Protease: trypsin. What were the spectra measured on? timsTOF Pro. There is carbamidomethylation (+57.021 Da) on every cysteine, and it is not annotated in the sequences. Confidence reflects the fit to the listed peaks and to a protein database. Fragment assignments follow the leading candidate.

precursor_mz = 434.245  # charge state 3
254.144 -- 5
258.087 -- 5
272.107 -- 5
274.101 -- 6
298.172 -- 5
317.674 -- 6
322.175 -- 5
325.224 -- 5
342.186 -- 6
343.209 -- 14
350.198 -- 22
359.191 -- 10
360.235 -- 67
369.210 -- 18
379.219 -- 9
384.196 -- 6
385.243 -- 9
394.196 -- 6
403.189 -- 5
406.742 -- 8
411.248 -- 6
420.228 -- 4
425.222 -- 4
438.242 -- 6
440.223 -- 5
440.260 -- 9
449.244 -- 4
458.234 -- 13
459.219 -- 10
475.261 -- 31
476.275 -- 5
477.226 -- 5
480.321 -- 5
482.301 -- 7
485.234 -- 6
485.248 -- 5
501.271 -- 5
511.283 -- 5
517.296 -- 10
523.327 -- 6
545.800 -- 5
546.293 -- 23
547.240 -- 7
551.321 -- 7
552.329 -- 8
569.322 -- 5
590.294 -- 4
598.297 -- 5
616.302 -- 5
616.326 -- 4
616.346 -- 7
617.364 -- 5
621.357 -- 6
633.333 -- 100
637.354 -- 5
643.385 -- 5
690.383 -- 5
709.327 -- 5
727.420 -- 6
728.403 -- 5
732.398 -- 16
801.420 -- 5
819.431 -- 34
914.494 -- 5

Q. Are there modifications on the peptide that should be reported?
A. No.

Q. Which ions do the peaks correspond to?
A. internal SAD 274.101 | b_3 298.172 | y_3-17 343.209 | internal SALS 359.191 | y_3 360.235 | b_4 369.210 | internal ISAL 385.243 | y_4-17 458.234 | y_4 475.261 | b_5 482.301 | y_11^2+ 545.800 | y_5 546.293 | b_6-18 551.321 | b_6 569.322 | y_6-17 616.302 | y_6 633.333 | y_7 732.398 | y_8-18 801.420 | y_8 819.431 | y_9-18 914.494

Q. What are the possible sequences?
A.
* PISALSVSADGKR (0.99)

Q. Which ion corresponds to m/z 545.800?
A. m/z: 545.800 | Ion: y_11^2+ | Description: the last 11 residues (SALSVSADGKR), charge 2+